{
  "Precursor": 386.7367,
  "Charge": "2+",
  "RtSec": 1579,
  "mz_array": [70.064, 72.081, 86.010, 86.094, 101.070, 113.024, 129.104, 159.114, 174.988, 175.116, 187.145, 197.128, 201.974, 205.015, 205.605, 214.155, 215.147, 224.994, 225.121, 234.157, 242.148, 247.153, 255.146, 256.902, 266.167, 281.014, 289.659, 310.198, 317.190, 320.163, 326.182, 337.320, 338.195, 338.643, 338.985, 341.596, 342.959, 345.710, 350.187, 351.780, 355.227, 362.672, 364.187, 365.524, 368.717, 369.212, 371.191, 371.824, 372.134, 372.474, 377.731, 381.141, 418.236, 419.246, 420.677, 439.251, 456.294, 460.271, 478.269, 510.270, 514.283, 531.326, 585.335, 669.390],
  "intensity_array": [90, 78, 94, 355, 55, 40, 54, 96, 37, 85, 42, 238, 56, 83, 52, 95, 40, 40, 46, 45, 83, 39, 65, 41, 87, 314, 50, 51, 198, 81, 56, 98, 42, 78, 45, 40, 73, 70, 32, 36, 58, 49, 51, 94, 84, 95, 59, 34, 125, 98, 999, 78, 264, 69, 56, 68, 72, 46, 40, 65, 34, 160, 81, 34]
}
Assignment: QLLTAAR
Certainty: 0.80
Alternative assignments: none
Annotated peaks: imm L/I = 86.09, a(1) = 101.07, y(1) = 175.12, a(2) = 214.16, b(2)-NH3 = 225.12, b(2) = 242.15, y(5)^2 = 266.17, y(3) = 317.19, b(3) = 355.23, parent-H2O^2 = 377.73, y(4) = 418.24, b(4)-NH3 = 439.25, y(5)-NH3 = 514.28, y(5) = 531.33

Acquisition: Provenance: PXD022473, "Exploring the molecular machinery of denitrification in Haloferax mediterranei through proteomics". Species of origin: Haloferax mediterranei ATCC 33500. Conditions of this sample: strain: R-4 (ATCC 33500); material: membrane fraction (detergent micelles); genotype: wild type; treatment: anaerobic with 50 mM nitrate (denitrifying); time: 6 days anaerobic incubation; medium: 20% salt water with 0.5% yeast extract; extract: Triton X-100 solubilised membrane proteins; method: reversed-phase peptide LC, positive ESI QTOF, Auto MS/MS. Proteins were cut into peptides with trypsin. Fragmentation by CID.